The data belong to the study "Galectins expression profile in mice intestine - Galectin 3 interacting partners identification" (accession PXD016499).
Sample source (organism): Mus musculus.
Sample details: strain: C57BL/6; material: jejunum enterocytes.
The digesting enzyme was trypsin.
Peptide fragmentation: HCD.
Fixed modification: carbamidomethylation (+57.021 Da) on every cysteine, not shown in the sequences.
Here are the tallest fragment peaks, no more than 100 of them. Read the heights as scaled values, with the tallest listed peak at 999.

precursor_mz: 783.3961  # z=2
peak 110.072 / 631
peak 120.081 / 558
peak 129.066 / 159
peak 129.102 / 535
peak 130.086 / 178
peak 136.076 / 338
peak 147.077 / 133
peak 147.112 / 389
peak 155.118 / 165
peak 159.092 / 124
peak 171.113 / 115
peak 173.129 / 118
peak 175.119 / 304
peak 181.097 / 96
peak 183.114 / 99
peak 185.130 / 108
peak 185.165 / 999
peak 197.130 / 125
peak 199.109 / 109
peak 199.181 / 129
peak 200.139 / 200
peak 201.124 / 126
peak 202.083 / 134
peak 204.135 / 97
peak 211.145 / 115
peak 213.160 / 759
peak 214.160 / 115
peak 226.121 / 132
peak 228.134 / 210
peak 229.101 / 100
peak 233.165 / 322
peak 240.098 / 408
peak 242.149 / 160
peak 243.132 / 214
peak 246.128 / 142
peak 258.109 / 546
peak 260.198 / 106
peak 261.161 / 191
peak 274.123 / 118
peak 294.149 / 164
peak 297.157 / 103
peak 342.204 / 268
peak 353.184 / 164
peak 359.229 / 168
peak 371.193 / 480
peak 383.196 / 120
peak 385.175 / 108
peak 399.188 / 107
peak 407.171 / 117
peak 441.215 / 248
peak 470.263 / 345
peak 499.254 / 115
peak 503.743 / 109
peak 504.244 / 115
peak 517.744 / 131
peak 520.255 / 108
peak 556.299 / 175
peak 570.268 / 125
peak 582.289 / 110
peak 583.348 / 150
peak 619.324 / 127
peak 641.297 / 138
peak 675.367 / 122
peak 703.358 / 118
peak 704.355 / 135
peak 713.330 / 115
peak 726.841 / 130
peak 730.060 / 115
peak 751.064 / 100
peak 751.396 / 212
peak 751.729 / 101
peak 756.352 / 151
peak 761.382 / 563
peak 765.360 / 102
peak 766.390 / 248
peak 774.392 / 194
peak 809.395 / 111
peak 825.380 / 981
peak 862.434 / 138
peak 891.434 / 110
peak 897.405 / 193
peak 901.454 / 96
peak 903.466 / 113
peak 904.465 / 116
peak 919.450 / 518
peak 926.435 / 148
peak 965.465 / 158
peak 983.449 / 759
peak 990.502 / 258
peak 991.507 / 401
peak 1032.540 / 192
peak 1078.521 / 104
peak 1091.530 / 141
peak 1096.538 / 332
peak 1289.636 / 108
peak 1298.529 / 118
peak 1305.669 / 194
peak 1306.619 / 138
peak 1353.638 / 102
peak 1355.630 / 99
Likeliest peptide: VIEQLGTPSAEFM(ox)K
Assignment confidence: almost certain, 99%
Mass error: -1.9 ppm; Cleavages seen: 11 of 13; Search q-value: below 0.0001; Protein: Mitogen-activated protein kinase 9 (Mapk9, Q9WTU6); Observed mass: 1564.778 Da; Stretches of unproven order: V1-I2, P8-S9
Peak labels:
* 185.165 = a2
* 825.380 = y7
* 213.160 = b2
* 983.449 = y9
* 761.382 = y7-64
* 120.081 = F immonium
* 129.102 = y1-18
* 919.450 = y9-64
* 371.193 = IEQ internal
* 147.112 = y1
* 470.263 = b4
* 1096.538 = y10
* 342.204 = b3
* 441.215 = y3
* 751.396 = precursor-64^2+
* 774.392 = precursor-18^2+
* 1032.540 = y10-64
* 130.086 = y1-17
* 353.184 = IEQ-18 internal
* 294.149 = y2
* 583.348 = b5
* 926.435 = y8
* 862.434 = y8-64
* 641.297 = y5
* 570.268 = y4
* 385.175 = PSAE internal
* 1289.636 = y12-64
* 1078.521 = y10-18
* 1353.638 = y12